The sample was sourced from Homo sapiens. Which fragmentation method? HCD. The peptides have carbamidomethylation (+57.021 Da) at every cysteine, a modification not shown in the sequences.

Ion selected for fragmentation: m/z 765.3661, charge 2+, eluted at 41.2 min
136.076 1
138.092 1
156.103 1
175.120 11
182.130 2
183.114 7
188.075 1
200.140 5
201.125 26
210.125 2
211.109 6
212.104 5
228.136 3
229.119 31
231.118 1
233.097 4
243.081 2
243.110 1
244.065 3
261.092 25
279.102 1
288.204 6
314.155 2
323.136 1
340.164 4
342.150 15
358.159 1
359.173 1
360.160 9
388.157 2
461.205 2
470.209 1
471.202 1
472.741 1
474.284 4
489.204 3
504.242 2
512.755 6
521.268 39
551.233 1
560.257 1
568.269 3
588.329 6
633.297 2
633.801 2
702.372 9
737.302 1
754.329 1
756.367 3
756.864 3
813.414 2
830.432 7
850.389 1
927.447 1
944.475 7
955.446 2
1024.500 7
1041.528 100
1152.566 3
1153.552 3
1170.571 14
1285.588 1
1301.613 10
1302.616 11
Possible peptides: {"Q(+0.98)VMEPNQNNWLR": "99%"}
Calculated mass: 1528.7093 Da
Precursor error: +5.5 ppm
Intensity explained: 87%
Backbone bonds with an ion: 10 of 11
Protein: Ephrin type-A receptor 7 (EPHA7, Q15375)
Location: 75-86
Organism: Homo sapiens
Observed mass: 1528.718 Da
Residues the ladder does not order: Q1-V2
Assigned peaks: y1 +R 175.12 | y2 +L 288.20 | y3 +W 474.28 | y4 +N 588.33 | y5 +N 702.37 | y6 +Q 830.43 | y7 +N 944.48 | y7++ 472.74 | y8 +P 1041.53 | y8++ 521.27 | y9 +E 1170.57 | y10 +M 1301.61 | b2 +Q(+0.98)V 229.12 | b3 +M 360.16 | b4 +E 489.20 | y7-NH3 927.45 | y8-NH3 1024.50 | y8-NH3++ 512.76 | y9-H2O 1152.57 | y9-NH3 1153.55 | b2-H2O 211.11 | b3-H2O 342.15 | a2 201.13 | parent-H2O++ 756.37 | int(PN) 212.10 | int(VM) 231.12 | int(ME-CO) 233.10 | int(ME-H2O) 243.08 | int(NQ) 243.11 | int(ME) 261.09 | int(PNQ) 340.16 | int(PNQNNW) 754.33 | parent-H2O++ M+1 756.86 | y10 M+1 1302.62